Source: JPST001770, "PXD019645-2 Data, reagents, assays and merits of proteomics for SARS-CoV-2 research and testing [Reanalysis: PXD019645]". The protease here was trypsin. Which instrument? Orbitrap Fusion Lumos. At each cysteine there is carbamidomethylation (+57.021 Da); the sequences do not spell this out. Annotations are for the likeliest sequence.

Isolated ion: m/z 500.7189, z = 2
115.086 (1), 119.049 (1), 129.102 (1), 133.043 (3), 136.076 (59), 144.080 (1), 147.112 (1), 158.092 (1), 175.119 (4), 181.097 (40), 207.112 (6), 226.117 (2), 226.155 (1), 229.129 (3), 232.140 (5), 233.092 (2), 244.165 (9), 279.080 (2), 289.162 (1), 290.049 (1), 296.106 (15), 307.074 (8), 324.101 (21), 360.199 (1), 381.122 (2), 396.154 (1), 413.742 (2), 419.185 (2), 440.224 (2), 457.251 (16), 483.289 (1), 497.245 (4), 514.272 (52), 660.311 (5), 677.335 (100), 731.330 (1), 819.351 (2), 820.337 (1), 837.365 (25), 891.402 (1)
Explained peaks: 175.119 y1 +R, 232.140 y2 +G, 360.199 y3 +Q, 457.251 y4 +P, 229.129 y4^2, 514.272 y5 +G, 677.335 y6 +Y, 837.365 y7 +C, 419.185 y7^2, 324.101 b2 +YC, 158.092 y1-NH3, 440.224 y4-NH3, 497.245 y5-NH3, 660.311 y6-NH3, 820.337 y7-NH3, 296.106 a2, 226.117 internal-PQ, 381.122 internal-CYG, 133.043 immonium C(cam), 136.076 immonium Y
Candidate sequences:
#1 YCYGPQGR, 0.99
Modified residues: only the fixed ones
Elemental formula: C43H61N13O13S
Theoretical neutral mass: 999.4233 Da
Mass error: -0.0 ppm
Observed mass: 999.423 Da